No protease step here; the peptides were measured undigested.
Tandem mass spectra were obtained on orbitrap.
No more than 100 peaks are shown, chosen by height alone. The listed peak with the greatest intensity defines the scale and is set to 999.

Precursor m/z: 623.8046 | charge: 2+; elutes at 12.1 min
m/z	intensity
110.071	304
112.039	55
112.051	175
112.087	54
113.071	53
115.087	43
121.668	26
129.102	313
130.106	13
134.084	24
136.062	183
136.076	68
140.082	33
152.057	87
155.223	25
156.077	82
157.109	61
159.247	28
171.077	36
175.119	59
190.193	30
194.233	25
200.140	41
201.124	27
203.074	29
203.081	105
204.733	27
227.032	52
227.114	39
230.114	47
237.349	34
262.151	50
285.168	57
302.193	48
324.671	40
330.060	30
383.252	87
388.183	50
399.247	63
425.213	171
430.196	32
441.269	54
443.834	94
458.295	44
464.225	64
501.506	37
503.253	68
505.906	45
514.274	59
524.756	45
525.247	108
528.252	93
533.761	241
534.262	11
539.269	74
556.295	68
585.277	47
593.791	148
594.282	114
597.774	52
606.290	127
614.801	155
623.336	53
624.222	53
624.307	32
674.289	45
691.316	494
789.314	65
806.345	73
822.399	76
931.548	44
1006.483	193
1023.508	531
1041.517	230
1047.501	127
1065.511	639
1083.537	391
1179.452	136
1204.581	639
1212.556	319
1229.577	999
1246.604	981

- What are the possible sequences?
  {"RQRDHESRY": "high"}

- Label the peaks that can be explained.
  110.07 is immonium H; 112.09 is immonium R-NH3; 136.08 is immonium Y; 285.17 is b2; 425.21 is y3; 441.27 is b3; 524.76 is b8-NH3(2+); 539.27 is b4-NH3; 556.30 is b4; 614.80 is parent-H2O(2+); 674.29 is y5-NH3; 691.32 is y5; 789.31 is y6-NH3; 806.35 is y6; 822.40 is b6; 1246.60 is parent